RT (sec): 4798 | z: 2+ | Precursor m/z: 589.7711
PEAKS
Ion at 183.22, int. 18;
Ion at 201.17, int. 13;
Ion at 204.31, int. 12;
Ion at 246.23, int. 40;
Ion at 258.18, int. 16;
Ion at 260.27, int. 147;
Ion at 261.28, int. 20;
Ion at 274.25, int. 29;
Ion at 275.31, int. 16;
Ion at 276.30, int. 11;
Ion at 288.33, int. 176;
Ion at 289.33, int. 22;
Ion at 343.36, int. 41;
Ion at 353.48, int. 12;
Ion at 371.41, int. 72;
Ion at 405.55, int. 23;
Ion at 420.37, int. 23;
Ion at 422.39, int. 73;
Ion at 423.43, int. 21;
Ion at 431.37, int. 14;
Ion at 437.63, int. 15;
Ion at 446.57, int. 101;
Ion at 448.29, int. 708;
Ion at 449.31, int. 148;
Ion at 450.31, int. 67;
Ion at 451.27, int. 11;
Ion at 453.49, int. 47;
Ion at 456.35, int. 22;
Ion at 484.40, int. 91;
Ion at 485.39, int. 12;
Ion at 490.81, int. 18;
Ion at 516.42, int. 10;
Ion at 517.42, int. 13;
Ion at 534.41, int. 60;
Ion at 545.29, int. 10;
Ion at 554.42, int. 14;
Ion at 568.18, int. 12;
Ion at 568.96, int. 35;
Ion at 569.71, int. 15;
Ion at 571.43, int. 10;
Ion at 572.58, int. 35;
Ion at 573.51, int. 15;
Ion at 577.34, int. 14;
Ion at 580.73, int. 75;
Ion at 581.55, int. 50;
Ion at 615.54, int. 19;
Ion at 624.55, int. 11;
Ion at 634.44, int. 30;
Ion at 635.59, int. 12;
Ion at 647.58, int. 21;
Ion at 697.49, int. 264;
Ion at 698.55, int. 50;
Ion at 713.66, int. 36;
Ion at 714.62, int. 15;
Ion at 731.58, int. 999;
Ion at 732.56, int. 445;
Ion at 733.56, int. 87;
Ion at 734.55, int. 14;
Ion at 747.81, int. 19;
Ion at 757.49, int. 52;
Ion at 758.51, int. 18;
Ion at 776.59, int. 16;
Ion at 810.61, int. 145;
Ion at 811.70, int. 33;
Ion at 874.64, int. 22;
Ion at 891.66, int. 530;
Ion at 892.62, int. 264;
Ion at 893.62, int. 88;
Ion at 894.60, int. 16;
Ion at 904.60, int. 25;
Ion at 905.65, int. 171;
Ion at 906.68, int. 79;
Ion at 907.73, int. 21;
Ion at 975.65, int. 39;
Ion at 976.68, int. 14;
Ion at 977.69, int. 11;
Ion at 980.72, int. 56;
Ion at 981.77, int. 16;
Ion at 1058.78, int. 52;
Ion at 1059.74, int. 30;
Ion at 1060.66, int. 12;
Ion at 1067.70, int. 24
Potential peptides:
* C(+71.04)LC(+57.02)PPDFAGK	0.70
Marked peaks:
- 422.39: y4
- 634.44: y6
- 731.58: y7
- 891.66: y8
- 446.57: y8(2+)
- 288.33: b2
- 448.29: b3
- 757.49: b6
- 904.60: b7
- 975.65: b8
- 713.66: y7-18
- 874.64: y8-17
- 260.27: a2
- 420.37: a3
- 423.43: y4 13C
- 449.31: b3 13C
- 635.59: y6 13C
- 714.62: y7-18 13C
- 732.56: y7 13C
- 758.51: b6 13C
- 892.62: y8 13C
- 976.68: b8 13C

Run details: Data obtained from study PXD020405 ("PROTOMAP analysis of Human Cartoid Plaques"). The sample material stems from Homo sapiens. Enzyme: trypsin. Dissociation method: CID. Fragments were measured at unit resolution, so match them within 0.5 m/z.